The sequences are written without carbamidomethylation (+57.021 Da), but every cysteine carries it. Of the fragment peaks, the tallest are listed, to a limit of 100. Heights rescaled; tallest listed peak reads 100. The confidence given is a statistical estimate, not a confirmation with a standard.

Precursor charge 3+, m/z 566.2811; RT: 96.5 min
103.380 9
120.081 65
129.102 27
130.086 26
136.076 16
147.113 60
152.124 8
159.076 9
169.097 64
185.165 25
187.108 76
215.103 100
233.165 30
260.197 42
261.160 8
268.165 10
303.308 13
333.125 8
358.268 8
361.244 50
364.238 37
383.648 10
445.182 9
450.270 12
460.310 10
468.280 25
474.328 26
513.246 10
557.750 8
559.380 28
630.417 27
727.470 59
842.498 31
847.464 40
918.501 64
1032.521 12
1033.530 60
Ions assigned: 120.081 is immonium F | 129.102 is y1-H2O | 130.086 is y1-NH3 | 147.113 is y1 | 233.165 is a2 | 260.197 is y2 | 261.160 is b2 | 268.165 is int PAV | 364.238 is y7 2+ | 460.310 is y4 | 468.280 is int PAVTV | 559.380 is y5 | 630.417 is y6 | 727.470 is y7 | 842.498 is y8
Possible identities:
1) LFCN[Deamidated]M[Oxidation]TADPAVTVIK (90%)
Mods: deamidation on N4 and oxidation on M5 | Chemical formula: C74H121N17O24S2 | Error: +0.2 ppm | Bonds covered: 8 of 14 | Protein match: Contactin-associated protein-like 2 (Cntnap2, A0A2B4SVV2) | Position in protein: 461-475 | Observed mass: 1695.821 Da | Order not fixed by the main ion series: L1-F2, C3-A7, T12-V13

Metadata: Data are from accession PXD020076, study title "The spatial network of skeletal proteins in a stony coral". In terms of species, the sample is from Stylophora pistillata. Sample details: material: skeleton (cleaned skeletal powder); treatment: BS3 cross-linking; extract: EDTA-soluble skeletal organic matrix. The protease here was trypsin. What were the spectra measured on? Q Exactive HF.